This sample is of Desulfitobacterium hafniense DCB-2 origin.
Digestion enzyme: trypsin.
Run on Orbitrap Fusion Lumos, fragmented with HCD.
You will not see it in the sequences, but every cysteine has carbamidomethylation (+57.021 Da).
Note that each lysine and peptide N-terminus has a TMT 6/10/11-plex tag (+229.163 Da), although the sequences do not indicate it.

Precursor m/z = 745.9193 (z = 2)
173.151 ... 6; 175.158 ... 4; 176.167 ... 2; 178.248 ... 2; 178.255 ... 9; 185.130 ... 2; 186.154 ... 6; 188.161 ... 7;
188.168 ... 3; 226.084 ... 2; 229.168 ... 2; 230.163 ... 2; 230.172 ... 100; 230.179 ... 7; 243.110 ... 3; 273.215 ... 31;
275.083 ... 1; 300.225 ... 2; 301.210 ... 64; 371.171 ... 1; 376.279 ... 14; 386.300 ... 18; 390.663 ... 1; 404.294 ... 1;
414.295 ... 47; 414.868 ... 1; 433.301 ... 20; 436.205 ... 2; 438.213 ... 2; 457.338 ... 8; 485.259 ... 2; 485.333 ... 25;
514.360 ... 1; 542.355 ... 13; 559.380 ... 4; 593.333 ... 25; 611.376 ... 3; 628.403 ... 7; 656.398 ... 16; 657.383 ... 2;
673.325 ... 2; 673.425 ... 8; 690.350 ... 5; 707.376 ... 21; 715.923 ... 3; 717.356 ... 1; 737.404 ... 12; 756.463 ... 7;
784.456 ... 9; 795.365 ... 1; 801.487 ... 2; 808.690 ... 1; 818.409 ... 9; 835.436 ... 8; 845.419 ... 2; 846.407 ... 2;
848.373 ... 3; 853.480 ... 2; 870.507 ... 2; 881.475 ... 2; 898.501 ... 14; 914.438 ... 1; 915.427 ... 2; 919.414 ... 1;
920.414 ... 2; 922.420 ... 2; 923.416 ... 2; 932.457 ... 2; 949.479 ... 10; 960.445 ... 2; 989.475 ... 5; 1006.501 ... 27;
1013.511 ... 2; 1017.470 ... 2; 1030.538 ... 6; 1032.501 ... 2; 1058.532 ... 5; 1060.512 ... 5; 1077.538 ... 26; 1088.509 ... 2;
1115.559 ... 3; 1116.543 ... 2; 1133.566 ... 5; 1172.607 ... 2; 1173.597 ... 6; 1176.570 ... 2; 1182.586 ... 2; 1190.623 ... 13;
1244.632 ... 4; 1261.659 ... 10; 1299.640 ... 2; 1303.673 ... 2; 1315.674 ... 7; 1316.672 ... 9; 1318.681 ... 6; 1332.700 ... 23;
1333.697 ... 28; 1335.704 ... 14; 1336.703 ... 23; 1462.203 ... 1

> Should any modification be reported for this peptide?
No.

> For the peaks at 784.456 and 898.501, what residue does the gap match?
The step is 114.045; asparagine (N) has residue mass 114.043 and matches it.

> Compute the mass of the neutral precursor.
It is 1489.824 Da, since (m/z − 1.00728) × 2 gives that value.

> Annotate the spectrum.
376.279 (y1 +K); 433.301 (y2 +G); 593.333 (y3 +C); 707.376 (y4 +N); 835.436 (y5 +Q); 949.479 (y6 +N); 1006.501 (y7 +G); 1077.538 (y8 +A); 1190.623 (y9 +L); 301.210 (b1 +A); 414.295 (b2 +L); 485.333 (b3 +A); 542.355 (b4 +G); 656.398 (b5 +N); 784.456 (b6 +Q); 898.501 (b7 +N); 1058.532 (b8 +C); 1115.559 (b9 +G); 690.350 (y4-NH3); 818.409 (y5-NH3); 932.457 (y6-NH3); 989.475 (y7-NH3); 1060.512 (y8-NH3); 1173.597 (y9-NH3); 881.475 (b7-NH3); 273.215 (a1); 386.300 (a2); 457.338 (a3); 514.360 (a4); 628.403 (a5); 756.463 (a6); 870.507 (a7); 1030.538 (a8); 737.404 (p-NH3^2); 185.130 (int(LA)); 243.110 (int(NQ)); 275.083 (int(NC)); 371.171 (int(AGNQ)); 230.172 (whole tag)

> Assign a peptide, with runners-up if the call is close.
ALAGNQNCGK - 99%

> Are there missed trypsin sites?
No missed sites.

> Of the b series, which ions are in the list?
b1, b2, b3, b4, b5, b6, b7, b8 and b9.

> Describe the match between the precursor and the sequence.
Calculation gives m/z 745.9111, hence an error of +11.0 ppm.